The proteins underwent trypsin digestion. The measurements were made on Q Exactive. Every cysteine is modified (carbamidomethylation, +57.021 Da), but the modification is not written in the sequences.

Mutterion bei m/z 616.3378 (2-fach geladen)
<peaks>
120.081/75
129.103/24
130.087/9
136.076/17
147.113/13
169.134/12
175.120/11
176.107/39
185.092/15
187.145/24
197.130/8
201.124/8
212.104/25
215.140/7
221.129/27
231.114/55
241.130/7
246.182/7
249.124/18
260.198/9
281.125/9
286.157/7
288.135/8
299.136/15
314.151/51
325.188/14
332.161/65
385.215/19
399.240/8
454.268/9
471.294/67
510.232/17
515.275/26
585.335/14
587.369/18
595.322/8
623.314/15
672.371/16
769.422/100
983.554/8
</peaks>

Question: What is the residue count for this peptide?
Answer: 11 residues in total.

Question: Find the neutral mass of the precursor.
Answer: 1230.661 Da, calculated as (m/z − 1.00728) × 2.

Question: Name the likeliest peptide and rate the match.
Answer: FTTLPSNPNIK
How sure: almost certain

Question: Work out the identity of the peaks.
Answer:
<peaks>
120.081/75 [imm(F)]
129.103/24 [y1-H2O]
130.087/9 [y1-NH3]
136.076/17 [?]
147.113/13 [y1]
169.134/12 [?]
175.120/11 [?]
176.107/39 [?]
185.092/15 [PS internal]
187.145/24 [TL-CO internal]
197.130/8 [TL-H2O internal]
201.124/8 [?]
212.104/25 [NP internal]
215.140/7 [TL internal]
221.129/27 [a2]
231.114/55 [b2-H2O]
241.130/7 [?]
246.182/7 [?]
249.124/18 [b2]
260.198/9 [y2]
281.125/9 [PSN-H2O internal]
286.157/7 [?]
288.135/8 [?]
299.136/15 [PSN internal]
314.151/51 [?]
325.188/14 [PNI internal]
332.161/65 [b3-H2O]
385.215/19 [y7++]
399.240/8 [?]
454.268/9 [y4-NH3]
471.294/67 [y4]
510.232/17 [PSNPN internal]
515.275/26 [?]
585.335/14 [y5]
587.369/18 [?]
595.322/8 [?]
623.314/15 [PSNPNI internal]
672.371/16 [y6]
769.422/100 [y7]
983.554/8 [y9]
</peaks>

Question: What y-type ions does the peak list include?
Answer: y1, y2, y4, y5, y6, y7 and y9.